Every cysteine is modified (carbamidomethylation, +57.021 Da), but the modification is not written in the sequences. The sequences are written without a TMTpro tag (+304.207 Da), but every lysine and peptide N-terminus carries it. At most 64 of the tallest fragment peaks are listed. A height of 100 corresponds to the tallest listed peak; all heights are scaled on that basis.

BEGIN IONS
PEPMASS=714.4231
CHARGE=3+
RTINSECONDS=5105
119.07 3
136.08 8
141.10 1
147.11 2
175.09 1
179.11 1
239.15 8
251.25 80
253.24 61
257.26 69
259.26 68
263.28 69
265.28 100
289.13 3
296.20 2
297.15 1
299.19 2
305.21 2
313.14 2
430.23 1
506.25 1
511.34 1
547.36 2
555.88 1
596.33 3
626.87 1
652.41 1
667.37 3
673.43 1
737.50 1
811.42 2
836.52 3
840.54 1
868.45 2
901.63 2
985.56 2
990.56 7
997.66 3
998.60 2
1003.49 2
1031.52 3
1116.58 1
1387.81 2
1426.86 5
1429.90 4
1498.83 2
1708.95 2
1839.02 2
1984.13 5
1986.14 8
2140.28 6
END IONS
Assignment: SFGASGGYIGGKK
Match probability: 0.90
Close rivals: nothing close
Calculated monoisotopic mass: 2140.2462 Da; Mass error: +0.6 ppm; Share of listed intensity explained: 5%; Bond coverage: 6 of 12; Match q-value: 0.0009; Order taken from the database: S1-G3, S5-G6, G10-K13
Identified fragments:
  136.08 imm(Y)
  305.21 whole tag
  547.36 y5-NH3++
  555.88 y5++
  596.33 b3+
  667.37 b4+
  811.42 b6+
  868.45 b7+
  997.66 y4+
  1031.52 b8+

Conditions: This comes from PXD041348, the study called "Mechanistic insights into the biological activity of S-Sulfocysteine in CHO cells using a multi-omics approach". The sample was prepared from Cricetulus griseus. The sample: run type: fraction series; strain: CHO-K1 GS; material: cells; extract: tryptic peptides, high pH reversed-phase fraction; fraction: fraction 4. Enzyme: trypsin. The data come from timsTOF Pro.